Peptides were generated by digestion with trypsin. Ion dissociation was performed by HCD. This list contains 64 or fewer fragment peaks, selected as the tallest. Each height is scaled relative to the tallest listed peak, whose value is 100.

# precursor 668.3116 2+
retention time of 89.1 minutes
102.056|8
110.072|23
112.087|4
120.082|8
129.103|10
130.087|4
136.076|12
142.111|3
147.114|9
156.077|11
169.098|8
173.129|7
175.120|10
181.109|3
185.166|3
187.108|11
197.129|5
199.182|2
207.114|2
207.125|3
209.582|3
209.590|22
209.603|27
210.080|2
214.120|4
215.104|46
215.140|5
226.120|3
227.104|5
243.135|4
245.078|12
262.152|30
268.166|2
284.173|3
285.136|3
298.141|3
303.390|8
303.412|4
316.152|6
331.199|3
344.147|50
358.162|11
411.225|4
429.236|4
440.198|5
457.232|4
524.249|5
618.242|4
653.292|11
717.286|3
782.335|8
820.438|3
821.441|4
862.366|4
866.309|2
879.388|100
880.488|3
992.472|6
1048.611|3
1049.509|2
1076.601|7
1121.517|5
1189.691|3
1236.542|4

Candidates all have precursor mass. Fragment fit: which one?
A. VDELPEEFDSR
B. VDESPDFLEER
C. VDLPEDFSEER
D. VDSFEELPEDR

A.

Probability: 99%
Ions assigned:
  102.056 immonium E
  112.087 immonium R-NH3
  120.082 immonium F
  175.120 y1
  187.108 a2
  215.104 b2
  215.140 int(EL-CO)
  227.104 int(PE)
  243.135 int(EL)
  245.078 int(DE)
  262.152 y2
  316.152 a3
  344.147 b3
  358.162 int(DEL)
  429.236 a4
  440.198 y7^2
  457.232 b4
  524.249 y4
  618.242 int(PEEFD)
  653.292 y5
  782.335 y6
  862.366 y7-NH3
  879.388 y7
  992.472 y8
  1121.517 y9
  1236.542 y10